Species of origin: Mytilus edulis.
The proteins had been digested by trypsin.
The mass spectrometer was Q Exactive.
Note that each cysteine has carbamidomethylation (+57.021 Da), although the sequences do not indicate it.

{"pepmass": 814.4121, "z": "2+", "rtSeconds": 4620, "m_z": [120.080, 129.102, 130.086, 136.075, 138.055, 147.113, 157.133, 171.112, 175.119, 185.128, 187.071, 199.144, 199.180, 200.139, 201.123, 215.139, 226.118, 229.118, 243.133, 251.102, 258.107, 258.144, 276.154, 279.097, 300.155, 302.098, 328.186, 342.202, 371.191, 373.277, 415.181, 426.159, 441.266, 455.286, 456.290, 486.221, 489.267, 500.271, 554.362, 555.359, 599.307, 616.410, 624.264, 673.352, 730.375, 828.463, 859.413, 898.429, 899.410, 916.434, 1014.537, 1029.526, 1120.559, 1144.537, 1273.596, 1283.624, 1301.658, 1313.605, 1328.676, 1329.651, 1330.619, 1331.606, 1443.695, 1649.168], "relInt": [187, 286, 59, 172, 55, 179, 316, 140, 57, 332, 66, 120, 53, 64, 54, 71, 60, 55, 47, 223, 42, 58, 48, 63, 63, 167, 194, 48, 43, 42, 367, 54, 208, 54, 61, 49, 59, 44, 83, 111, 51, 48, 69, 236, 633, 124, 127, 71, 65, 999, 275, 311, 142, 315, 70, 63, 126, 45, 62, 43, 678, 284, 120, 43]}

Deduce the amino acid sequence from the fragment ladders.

The uncharged mass of the precursor at m/z 814.4121 (2+) is 1626.810 Da.

y ladder (C-terminus first), start = water + proton (19.018):
y1 147.113: +128.095 = K
y2 276.154: +129.041 = E
y4 489.267: +213.113 = tentatively G + R, or N + V, order unknown
y6 673.352: +184.085 = tentatively P + S, order unknown
y7 730.375: +57.023 = G
y8 859.413: +129.038 = E
y9 916.434: +57.021 = G
y10 1029.526: +113.092 = L/I
y11 1144.537: +115.011 = D
y12 1273.596: +129.059 = E
y13 1330.619: +57.023 = G
y14 1443.695: +113.076 = L/I
Delta mass, final y ion to intact peptide (MH+): 184.12 = tentatively A + L/I, order unknown

b series, read from the N-terminus, starting from a proton (1.007):
b2 185.128: +184.121 = tentatively A + L/I, order unknown
b? 599.307: +414.179 = a stretch that the mass alone does not identify

From these steps alone: [184.121 Da]LGEDLGEG[184.085 Da][213.113 Da]EK. Each L may be isoleucine.

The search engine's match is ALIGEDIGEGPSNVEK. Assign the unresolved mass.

184.121 Da is AL, whose residues add up to 184.121.
184.085 Da is PS, whose residues add up to 184.085.
213.113 Da is NV, whose residues add up to 213.111.
The peptide's calculated mass is 1626.810 Da.

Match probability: 99%
Matched peaks: y1-18 at 129.10, y1-17 at 130.09, y1 at 147.11, a2 at 157.13, internal IG at 171.11, b2 at 185.13, internal GE at 187.07, internal DI-28 at 201.12, internal DI at 229.12, y2-18 at 258.14, y2 at 276.15, internal IGE at 300.16, internal GED at 302.10, internal IGED at 415.18, y4 at 489.27, b6 at 599.31, y6 at 673.35, y7 at 730.38, y8 at 859.41, y9-18 at 898.43, y9-17 at 899.41, y9 at 916.43, y10 at 1029.53, y11 at 1144.54, y12 at 1273.60, y13-17 at 1313.61, y13 at 1330.62, y14 at 1443.70